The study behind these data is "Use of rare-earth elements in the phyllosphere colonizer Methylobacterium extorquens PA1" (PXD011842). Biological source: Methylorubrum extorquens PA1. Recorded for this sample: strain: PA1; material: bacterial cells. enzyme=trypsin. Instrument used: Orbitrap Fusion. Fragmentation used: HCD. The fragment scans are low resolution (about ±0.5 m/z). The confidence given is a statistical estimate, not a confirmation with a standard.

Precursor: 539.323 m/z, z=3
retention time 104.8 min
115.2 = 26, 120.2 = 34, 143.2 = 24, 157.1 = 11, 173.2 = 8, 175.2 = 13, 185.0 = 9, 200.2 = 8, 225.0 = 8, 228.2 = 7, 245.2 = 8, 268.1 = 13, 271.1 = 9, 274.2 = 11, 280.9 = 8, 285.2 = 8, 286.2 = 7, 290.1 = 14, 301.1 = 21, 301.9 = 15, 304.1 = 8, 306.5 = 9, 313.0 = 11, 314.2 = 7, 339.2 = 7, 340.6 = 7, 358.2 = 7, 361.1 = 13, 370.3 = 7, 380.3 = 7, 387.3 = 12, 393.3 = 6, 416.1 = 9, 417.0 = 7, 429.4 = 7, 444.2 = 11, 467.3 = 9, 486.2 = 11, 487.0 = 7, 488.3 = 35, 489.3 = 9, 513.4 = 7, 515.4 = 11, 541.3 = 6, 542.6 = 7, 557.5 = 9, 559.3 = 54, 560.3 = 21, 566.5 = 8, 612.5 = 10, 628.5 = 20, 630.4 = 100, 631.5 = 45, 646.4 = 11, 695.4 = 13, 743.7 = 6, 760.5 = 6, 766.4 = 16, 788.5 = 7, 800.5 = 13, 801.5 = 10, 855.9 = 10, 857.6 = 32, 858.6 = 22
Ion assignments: 630.4 is y6 | 559.3 is y5 | 631.5 is y6 M+1 | 488.3 is y4 | 120.2 is imm(F) | 857.6 is y9 | 115.2 is a2 | 143.2 is b2 | 858.6 is y9 M+1 | 560.3 is y5 M+1 | 628.5 is y13++ | 290.1 is b3 | 175.2 is y1 | 361.1 is b4 | 800.5 is y8 | 387.3 is y3 | 274.2 is y2 | 157.1 is y1-H2O | 646.4 is b7 | 489.3 is y4 M+1 | 380.3 is b8++ | 429.4 is y9++ | 370.3 is y3-NH3 | 541.3 is y5-H2O
Sequence: AAFALTALGGIAATLVR
Confidence: 99%
Mods: none
Monoisotopic mass: 1614.9457 Da
Cleavages seen: 12 of 16
Residues whose order the peaks leave open: L5-A7, G10-I11